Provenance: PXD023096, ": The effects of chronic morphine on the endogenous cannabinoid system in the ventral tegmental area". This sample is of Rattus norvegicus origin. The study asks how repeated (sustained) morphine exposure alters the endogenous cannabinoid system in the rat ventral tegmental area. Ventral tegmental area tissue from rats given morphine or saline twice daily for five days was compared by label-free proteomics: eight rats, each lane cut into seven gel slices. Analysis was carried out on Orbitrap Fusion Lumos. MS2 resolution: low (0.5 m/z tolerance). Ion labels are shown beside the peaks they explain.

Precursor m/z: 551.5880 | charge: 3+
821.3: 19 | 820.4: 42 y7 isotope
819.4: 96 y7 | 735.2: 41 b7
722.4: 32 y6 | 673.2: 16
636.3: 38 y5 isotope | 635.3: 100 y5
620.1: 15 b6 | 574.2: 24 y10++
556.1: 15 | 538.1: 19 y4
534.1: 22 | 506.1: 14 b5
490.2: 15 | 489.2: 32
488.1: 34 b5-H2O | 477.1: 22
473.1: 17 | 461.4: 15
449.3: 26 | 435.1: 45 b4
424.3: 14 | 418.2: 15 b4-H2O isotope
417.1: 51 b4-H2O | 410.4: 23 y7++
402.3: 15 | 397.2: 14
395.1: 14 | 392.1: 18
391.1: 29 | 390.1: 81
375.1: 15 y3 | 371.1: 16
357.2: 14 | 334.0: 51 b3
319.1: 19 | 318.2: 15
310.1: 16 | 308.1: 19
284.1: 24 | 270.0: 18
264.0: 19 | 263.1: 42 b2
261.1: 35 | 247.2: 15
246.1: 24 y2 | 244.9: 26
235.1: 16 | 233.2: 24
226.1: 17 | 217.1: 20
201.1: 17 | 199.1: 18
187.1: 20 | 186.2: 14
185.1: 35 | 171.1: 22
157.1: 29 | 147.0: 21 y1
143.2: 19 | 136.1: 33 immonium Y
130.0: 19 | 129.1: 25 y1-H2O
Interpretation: M[Oxidation]DATANDVPSPYEVK (confidence 0.99)
Molecular formula: C70H109N17O27S
Precursor error: +1.3 ppm
Matched intensity: 47%
Cleavages seen: 13 of 14
Protein match: Protein disulfide-isomerase A3 (Pdia3, P11598)
Order not shown by the fragments: M1-D2